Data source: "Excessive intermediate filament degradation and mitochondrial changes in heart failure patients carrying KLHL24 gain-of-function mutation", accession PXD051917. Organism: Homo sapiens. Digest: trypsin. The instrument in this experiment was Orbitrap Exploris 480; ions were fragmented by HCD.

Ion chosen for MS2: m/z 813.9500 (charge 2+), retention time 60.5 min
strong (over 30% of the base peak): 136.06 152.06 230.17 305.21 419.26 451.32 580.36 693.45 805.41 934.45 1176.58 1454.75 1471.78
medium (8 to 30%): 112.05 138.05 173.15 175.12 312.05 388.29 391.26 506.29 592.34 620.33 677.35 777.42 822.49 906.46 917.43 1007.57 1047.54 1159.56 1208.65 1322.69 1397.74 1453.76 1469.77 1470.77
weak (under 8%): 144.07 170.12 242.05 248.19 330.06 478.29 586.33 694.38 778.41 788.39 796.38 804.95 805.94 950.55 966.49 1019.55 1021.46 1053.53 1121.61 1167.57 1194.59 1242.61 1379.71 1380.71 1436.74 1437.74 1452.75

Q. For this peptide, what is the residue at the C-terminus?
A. Lysine, K.

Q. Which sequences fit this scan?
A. [TMTpro]-NSNGQELEK[TMTpro]
Confidence: 0.99
Other contenders: none

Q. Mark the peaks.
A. 451.32 is y1 | 934.45 is b6 | 419.26 is b1 | 1176.58 is b8 | 693.45 is y3 | 305.21 is cleaved tag | 580.36 is y2 | 805.41 is b5 | 1047.54 is b7 | 620.33 is b3 | 822.49 is y4 | 1007.57 is y6 | 506.29 is b2 | 677.35 is b4 | 777.42 is a5 | 917.43 is b6-NH3 | 1208.65 is y8 | 906.46 is a6 | 391.26 is a1 | 592.34 is a3 | 1159.56 is b8-NH3 | 478.29 is a2 | 950.55 is y5 | 1121.61 is y7 | 788.39 is b5-NH3 | 1019.55 is a7 | 804.95 is prec-H2O^2

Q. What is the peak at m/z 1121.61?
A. m/z 1121.61 corresponds to y7, i.e. the last 7 residues (NGQELEK), charge 1+.

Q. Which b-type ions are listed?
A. b1, b2, b3, b4, b5, b6, b7 and b8.

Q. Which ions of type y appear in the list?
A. y1, y2, y3, y4, y5, y6, y7 and y8.

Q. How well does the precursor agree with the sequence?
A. -1.0 ppm, based on a calculated m/z of 813.9508.